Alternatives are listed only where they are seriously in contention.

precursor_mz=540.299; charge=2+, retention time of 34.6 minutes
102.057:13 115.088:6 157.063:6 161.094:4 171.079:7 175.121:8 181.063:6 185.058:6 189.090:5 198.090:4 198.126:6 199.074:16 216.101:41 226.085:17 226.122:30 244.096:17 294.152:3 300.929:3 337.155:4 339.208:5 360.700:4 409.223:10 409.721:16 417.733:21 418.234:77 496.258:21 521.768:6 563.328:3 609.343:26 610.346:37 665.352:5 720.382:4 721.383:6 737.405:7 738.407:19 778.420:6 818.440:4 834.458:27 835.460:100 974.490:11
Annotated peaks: 294.152 = y(2) +M(ox)K; 563.328 = y(5) +GIV; 778.420 = y(7) +SQ; 189.090 = b(2) +TS; 171.079 = b(2)-H2O; 161.094 = a(2)
Possible identities:
1. TSLSQGIVM(ox)K | probable
Molecular formula: C45H82N12O16S; Theoretical neutral mass: 1078.5692 Da; Share of listed intensity explained: 5%; Backbone bonds with an ion: 4 of 9; Source protein: Uncharacterized protein (KIJ12_04490, A0A9Q3XU47); Protein positions: 91-100; Species: Leuconostoc gasicomitatum; Observed mass: 1078.583 Da; Residues whose order the peaks leave open: T1-S2, S4-Q5, G6-V8, M9-K10

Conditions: The sample: material: bacterial cells; medium: meat simulation medium; time: exponential growth phase. Cleavage enzyme: trypsin. The measurements used Q Exactive HF-X as the mass spectrometer and HCD for fragmentation.